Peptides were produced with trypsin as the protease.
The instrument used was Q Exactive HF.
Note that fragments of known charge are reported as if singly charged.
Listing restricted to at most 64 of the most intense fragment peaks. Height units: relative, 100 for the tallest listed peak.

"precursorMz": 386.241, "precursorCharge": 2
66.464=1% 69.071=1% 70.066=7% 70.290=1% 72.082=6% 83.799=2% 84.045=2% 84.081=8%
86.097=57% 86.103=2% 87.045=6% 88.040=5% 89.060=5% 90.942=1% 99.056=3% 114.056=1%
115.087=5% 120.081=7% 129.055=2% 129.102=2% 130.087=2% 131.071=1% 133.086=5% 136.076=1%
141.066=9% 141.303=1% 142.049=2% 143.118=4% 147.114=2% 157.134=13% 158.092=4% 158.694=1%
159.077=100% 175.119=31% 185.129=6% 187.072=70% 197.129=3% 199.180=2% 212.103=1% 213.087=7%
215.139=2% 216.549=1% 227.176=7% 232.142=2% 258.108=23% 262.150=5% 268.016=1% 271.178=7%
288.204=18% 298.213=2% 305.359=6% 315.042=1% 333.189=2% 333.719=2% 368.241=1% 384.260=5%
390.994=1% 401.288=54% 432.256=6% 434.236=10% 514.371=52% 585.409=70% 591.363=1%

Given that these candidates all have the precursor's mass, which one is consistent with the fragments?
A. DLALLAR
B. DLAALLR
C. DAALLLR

C, sequence DAALLLR. Ion matches (b and y): 1 for A, 3 for B and 7 for C.

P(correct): 0.98
Ion assignments:
- 175.12: y1
- 288.20: y2
- 401.29: y3
- 514.37: y4
- 585.41: y5
- 187.07: b2
- 258.11: b3
- 158.09: y1-NH3
- 271.18: y2-NH3
- 384.26: y3-NH3
- 88.04: a1
- 159.08: a2
- 157.13: int(AL-CO)
- 185.13: int(AL)
- 199.18: int(LL-CO)
- 227.18: int(LL)
- 298.21: int(ALL)
- 86.10: Imm-L/I